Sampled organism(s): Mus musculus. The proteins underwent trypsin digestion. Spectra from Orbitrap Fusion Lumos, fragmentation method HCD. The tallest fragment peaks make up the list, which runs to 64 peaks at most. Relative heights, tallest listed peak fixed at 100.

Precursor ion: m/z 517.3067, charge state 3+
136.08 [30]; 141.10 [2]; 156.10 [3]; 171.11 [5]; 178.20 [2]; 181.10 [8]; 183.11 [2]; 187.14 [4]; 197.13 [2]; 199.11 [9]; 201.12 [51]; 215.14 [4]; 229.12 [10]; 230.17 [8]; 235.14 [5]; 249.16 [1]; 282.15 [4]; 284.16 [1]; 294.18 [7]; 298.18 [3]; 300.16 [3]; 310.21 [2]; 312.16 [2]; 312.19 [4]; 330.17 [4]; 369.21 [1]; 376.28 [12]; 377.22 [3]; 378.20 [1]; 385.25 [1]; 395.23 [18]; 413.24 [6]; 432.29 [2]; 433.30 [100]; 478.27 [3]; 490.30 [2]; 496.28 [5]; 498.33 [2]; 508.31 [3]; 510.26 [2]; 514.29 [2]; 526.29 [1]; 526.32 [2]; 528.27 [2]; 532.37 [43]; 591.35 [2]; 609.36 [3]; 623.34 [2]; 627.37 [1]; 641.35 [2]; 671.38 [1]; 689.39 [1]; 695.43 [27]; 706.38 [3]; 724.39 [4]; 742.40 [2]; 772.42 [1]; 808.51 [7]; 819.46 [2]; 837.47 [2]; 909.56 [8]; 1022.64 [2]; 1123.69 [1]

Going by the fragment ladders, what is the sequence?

Precursor record: m/z 517.3067 | charge 3+ | neutral mass 1548.898 Da.

y ladder from the C-terminus, baseline water + proton = 19.018:
y1 376.28: +357.26 = K(+229.16)
y2 433.30: +57.02 = G
y3 532.37: +99.07 = V
y4 695.43: +163.06 = Y
y5 808.51: +113.08 = L/I
y6 909.56: +101.05 = T
y7 1022.64: +113.08 = L/I
y8 1123.69: +101.05 = T
How far from the last y ion to MH+? 426.22 = a gap of unknown composition

The b-ion series, read from the N-terminus, with a start of 1.007 (one proton):
b2 229.12: +228.11 = maybe D + L/I, or E + V, or M + P; order not shown
b3 330.17: +101.05 = T
b5 528.27: +198.10 = maybe P + T; order not shown
b6 641.35: +113.08 = L/I
b7 742.40: +101.05 = T

Joining the ladders at b 330.17 and y 1123.69: 97.05 = P

Combined: [228.11 Da]TPTLTLYVGK[+229.1629]. These steps give only the mass of each gap. Leu and Ile weigh the same, so both are written L.

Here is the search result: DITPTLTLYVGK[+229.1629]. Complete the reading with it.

- DI: calculated 228.111, observed 228.11
Whole peptide: calculated 1548.897 Da, measured 1548.898.

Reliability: near certain, 99%
Annotated peaks: {"376.28": "y1", "433.30": "y2", "532.37": "y3", "695.43": "y4", "808.51": "y5", "909.56": "y6", "1022.64": "y7", "1123.69": "y8", "229.12": "b2", "330.17": "b3", "528.27": "b5", "641.35": "b6", "742.40": "b7", "312.16": "b3-H2O", "510.26": "b5-H2O", "623.34": "b6-H2O", "724.39": "b7-H2O", "837.47": "b8-H2O", "201.12": "a2", "171.11": "internal TP-CO", "181.10": "internal TP-H2O", "187.14": "internal IT-CO", "197.13": "internal IT-H2O", "199.11": "internal TP", "215.14": "internal IT", "282.15": "internal TPT-H2O", "294.18": "internal ITP-H2O", "300.16": "internal TPT", "312.19": "internal ITP", "378.20": "internal TLY", "413.24": "internal ITPT", "526.32": "internal PTLTL", "689.39": "internal PTLTLY", "136.08": "Imm-Y", "230.17": "cleaved tag"}